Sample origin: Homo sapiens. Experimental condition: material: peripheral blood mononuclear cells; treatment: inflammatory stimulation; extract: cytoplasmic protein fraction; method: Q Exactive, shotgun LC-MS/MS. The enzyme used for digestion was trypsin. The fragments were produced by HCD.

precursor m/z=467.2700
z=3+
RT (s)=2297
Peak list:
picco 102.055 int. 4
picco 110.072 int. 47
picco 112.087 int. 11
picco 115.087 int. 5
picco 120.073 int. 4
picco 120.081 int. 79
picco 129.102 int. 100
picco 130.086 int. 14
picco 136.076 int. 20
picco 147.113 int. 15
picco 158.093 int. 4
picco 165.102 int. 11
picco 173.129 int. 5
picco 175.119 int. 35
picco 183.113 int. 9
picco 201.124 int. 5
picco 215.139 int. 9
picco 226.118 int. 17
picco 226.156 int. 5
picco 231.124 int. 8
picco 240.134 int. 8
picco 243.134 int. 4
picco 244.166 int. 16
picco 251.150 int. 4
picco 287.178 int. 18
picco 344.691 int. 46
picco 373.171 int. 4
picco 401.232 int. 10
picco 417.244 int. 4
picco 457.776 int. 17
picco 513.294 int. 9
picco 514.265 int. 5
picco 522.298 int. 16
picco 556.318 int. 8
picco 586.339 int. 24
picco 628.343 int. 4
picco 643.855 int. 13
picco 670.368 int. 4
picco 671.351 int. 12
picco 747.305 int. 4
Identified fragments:
immonium E: 102.055
immonium R-NH3: 112.087
y1-NH3+: 158.093
y1+: 175.119
a2+: 201.124
y4++: 287.178
y5++: 344.691
internal DKE: 373.171
y6++: 401.232
y3+: 417.244
y7++: 457.776
y8-H2O++: 513.294
internal N(deam)RIE: 514.265
y8++: 522.298
y4-NH3+: 556.318
y9++: 586.339
y10++: 643.855
y5-H2O+: 670.368
y5-NH3+: 671.351
Ranking:
  IDKELIN(deam)RIER | very strong, 99%
Modified residues: deamidation on N7; Backbone bonds with an ion: 9 of 10; Protein match: Tryptophan--tRNA ligase, cytoplasmic (WARS1, P23381); Measured neutral mass: 1398.788 Da; Order not shown by the fragments: I9-E10